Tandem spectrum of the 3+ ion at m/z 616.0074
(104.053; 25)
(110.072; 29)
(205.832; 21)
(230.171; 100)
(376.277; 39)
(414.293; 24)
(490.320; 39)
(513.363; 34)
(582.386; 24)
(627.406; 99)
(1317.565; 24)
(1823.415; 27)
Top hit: [TMT6plex]-ILGNPTADDMVNK[TMT6plex]
Estimated confidence: 90%
Next best: none close
Modifications: a TMT 6/10/11-plex tag on the N-terminus and a TMT 6/10/11-plex tag on K13; Formula: C74[13C]8H138N18[15N]2O25S; Precursor error: -3.7 ppm; Bonds covered: 4 of 12; Species: Danio rerio; Observed mass: 1845.000 Da; Order not shown by the fragments: I1-G3, P5-V11
Fragment ions: imm(M) 104.05, tag ion 230.17, y1 376.28, y2 490.32, b3 513.36, b4 627.41

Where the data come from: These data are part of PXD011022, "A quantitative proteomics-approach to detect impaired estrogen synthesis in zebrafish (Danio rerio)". In terms of species, the sample is from Danio rerio. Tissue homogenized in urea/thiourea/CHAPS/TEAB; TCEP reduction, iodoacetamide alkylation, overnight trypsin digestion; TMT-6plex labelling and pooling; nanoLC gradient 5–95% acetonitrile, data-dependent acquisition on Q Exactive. Sample conditions: material: testis; time: 21 days exposure. The enzyme used for digestion was trypsin. The mass spectrometer was Q Exactive.